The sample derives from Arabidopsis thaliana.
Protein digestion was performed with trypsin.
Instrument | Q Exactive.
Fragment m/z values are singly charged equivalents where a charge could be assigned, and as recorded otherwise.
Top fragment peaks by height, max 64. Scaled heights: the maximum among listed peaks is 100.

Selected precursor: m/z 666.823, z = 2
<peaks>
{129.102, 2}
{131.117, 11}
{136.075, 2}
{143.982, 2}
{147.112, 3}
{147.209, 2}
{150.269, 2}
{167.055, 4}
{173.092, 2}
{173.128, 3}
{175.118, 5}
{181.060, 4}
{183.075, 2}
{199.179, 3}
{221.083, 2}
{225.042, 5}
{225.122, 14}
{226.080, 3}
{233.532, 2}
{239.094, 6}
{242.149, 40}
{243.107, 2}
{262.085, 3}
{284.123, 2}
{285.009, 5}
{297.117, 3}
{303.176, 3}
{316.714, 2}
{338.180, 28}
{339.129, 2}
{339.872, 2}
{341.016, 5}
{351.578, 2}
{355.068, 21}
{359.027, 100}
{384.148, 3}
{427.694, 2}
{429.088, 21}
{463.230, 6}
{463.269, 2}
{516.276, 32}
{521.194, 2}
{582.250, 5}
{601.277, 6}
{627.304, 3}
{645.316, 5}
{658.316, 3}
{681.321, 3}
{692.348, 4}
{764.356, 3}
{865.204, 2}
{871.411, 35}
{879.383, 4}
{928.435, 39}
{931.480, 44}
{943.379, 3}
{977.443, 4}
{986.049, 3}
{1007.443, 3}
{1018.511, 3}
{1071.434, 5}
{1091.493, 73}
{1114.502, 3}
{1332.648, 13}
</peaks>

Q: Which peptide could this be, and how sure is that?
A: IQYGPEEPNSAK
Match confidence: near certain, 99%

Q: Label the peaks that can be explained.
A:
147.112 → y1
516.276 → y5
645.316 → y6
871.411 → y8
928.435 → y9
1091.493 → y10
242.149 → b2
129.102 → y1-H2O
627.304 → y6-H2O
427.694 → y8-NH3++
601.277 → y11-H2O++
225.122 → b2-NH3
284.123 → int GPE
136.075 → immonium Y

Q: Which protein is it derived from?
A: Protein IQ-DOMAIN 28 (IQD28, Q8GZ87), residues 211 to 222; the same sequence is also encoded elsewhere (other genes: 3).